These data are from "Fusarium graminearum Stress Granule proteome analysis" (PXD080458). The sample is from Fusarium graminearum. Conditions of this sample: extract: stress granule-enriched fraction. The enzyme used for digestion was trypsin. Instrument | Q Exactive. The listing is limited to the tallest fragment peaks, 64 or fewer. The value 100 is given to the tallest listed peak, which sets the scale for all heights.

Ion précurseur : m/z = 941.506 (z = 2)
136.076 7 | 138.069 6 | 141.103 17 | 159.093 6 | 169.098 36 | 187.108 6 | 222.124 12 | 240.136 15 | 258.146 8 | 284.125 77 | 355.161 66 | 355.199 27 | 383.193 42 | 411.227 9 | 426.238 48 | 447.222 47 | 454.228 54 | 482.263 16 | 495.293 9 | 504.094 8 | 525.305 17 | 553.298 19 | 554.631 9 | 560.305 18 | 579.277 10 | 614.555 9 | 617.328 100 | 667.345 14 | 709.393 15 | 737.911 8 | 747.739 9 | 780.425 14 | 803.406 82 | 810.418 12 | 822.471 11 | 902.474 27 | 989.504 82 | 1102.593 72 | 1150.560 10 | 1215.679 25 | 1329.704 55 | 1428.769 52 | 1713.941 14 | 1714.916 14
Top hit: APADVVNLLSVWGLGNEK 99%
Cleavages seen: 13 of 17
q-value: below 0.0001
Precursor neutral mass: 1880.997 Da
Ions assigned:
447.222,y4
560.305,y5
617.328,y6
803.406,y7
902.474,y8
989.504,y9
1102.593,y10
1215.679,y11
1329.704,y12
1428.769,y13
1713.941,y16
169.098,b2
240.136,b3
355.161,b4
454.228,b5
553.298,b6
667.345,b7
780.425,b8
258.146,y2-H2O
222.124,b3-H2O
141.103,a2
426.238,a5
525.305,a6
187.108,int SV
284.125,int PAD
383.193,int PADV
482.263,int PADVV
159.093,imm. W